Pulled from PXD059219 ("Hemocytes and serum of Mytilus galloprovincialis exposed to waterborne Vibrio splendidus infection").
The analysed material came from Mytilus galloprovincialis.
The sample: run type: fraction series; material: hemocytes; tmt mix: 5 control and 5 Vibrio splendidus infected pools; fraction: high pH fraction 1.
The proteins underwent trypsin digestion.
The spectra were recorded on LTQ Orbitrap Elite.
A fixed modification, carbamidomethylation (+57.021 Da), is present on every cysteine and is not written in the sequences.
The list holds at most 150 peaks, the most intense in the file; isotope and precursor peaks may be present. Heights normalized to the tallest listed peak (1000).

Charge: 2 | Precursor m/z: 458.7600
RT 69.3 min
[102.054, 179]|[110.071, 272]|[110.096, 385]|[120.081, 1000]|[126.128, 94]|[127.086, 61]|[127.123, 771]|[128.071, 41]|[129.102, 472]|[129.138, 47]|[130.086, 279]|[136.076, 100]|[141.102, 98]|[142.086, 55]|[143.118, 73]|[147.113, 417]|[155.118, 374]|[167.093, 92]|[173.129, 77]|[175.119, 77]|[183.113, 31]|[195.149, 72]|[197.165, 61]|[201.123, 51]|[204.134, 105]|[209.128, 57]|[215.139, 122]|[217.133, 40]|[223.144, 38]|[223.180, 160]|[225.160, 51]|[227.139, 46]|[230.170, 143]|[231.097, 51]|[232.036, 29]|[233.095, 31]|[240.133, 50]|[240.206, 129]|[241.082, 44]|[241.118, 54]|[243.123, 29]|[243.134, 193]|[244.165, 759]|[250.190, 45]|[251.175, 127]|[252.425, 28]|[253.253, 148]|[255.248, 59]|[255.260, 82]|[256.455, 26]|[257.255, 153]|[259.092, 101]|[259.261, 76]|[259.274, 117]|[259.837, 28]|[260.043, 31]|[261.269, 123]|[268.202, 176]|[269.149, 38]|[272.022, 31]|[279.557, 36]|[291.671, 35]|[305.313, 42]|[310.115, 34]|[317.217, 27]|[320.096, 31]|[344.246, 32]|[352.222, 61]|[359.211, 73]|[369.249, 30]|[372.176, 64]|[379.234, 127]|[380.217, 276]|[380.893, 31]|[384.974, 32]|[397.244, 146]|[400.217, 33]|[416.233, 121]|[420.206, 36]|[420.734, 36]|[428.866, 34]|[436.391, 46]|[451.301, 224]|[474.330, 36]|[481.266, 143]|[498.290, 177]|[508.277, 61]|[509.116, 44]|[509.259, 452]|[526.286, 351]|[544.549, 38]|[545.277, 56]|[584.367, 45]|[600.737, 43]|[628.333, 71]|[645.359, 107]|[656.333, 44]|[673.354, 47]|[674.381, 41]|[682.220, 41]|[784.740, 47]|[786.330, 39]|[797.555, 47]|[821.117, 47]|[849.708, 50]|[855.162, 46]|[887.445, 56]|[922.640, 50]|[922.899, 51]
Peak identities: Imm-F = 120.081 | a(1) = 127.123 | y(2) = 244.165 | y(1)-H2O = 129.102 | b(4)-NH3 = 509.259 | y(1) = 147.113 | b(1) = 155.118 | b(4) = 526.286 | y(1)-NH3 = 130.086 | b(3)-NH3 = 380.217 | LE internal = 243.134 | Imm-E = 102.054 | a(4) = 498.290 | b(2) = 268.202 | b(3) = 397.244 | a(2) = 240.206 | b(3)-H2O = 379.234 | b(2)-NH3 = 251.175 | LE-CO internal = 215.139 | a(5) = 645.359 | EE internal = 259.092 | LEE internal = 372.176 | b(4)-H2O = 508.277 | EE-CO internal = 231.097 | b(5) = 673.354 | y(2)-NH3 = 227.139 | b(2)-H2O = 250.190 | EE-H2O internal = 241.082 | b(5)-NH3 = 656.333 | a(3) = 369.249
Best candidate: [+26.0157]-KLEEFPK (strong, 90%)
Calculated monoisotopic mass: 915.5066 Da
Precursor error: -1.2 ppm
Matched intensity: 57%
Bonds covered: 6 of 6
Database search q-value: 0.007
From protein: Elongation factor 1-alpha (EF1-alpha, Q6BD10)
Residues: 386-392